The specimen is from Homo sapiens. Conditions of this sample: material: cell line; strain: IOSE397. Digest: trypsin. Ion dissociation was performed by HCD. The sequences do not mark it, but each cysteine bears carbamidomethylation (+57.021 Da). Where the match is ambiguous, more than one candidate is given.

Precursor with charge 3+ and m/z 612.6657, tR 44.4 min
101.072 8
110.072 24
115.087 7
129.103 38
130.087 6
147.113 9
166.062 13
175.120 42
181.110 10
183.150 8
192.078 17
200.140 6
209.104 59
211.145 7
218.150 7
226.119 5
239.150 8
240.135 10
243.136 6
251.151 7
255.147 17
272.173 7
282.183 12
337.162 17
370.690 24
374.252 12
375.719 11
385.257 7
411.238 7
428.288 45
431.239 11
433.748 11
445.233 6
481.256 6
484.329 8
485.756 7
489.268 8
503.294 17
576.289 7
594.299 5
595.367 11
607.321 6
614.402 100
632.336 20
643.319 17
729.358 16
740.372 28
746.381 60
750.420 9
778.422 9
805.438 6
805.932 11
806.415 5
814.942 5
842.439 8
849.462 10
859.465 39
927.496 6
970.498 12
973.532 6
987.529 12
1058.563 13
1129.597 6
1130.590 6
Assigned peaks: {"175.120": "y1", "374.252": "y3", "503.294": "y4", "632.336": "y5", "746.381": "y6", "859.465": "y7", "987.529": "y8", "1058.563": "y9", "1129.597": "y10", "750.420": "y13++", "209.104": "b2", "337.162": "b3", "594.299": "b5", "778.422": "b7", "849.462": "b8", "489.268": "b9++", "729.358": "y6-NH3", "842.439": "y7-NH3", "970.498": "y8-NH3", "485.756": "y8-NH3++", "805.438": "y14-H2O++", "805.932": "y14-NH3++", "576.289": "b5-H2O", "181.110": "a2", "200.140": "AK internal", "243.136": "EL internal", "101.072": "imm Q", "110.072": "imm H"}
Best hit: AHQKELAAQLNEEAKR - 99%
Monoisotopic mass: 1834.9650 Da | Precursor mass error: +5.6 ppm | Intensity explained: 48% | Bond coverage: 12 of 15 | Protein: FACT complex subunit SPT16 (SUPT16H, Q9Y5B9) | Precursor neutral mass: 1834.975 Da | Residues the ladder does not order: A1-H2, K4-E5, A14-K15